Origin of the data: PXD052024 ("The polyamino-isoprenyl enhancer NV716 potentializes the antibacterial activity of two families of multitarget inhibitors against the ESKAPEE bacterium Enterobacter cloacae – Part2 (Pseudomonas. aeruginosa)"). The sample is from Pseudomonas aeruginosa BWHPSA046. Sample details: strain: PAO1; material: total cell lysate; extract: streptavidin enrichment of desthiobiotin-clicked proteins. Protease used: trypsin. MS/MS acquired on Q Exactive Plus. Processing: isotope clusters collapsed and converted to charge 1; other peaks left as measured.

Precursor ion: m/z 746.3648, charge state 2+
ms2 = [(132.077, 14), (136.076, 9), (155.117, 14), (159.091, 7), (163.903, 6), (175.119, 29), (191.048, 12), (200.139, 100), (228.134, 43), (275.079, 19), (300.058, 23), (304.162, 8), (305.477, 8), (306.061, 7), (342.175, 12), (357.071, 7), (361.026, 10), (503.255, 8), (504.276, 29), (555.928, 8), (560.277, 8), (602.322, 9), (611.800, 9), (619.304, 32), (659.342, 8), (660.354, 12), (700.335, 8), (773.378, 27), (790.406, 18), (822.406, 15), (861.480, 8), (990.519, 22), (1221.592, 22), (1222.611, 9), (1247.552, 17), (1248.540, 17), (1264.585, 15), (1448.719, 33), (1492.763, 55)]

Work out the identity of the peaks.
175.12	y1
304.16	y2
504.28	y4
619.30	y5
790.41	y6
990.52	y8
1264.59	y10
228.13	b2
342.18	b3
773.38	y6-NH3
1247.55	y10-NH3
200.14	a2
275.08	internal NC[+57.0215]

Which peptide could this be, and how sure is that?
NINC[+57.0215]SIK[+43.0058]DSLER (0.90)

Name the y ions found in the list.
y1, y2, y4, y5, y6, y8 and y10.

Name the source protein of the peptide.
3-hydroxy-3-isohexenylglutaryl-CoA/hydroxy-methylglutaryl-CoA lyase (liuE, Q9I2A0), residues 112 to 123.

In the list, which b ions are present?
b2 and b3.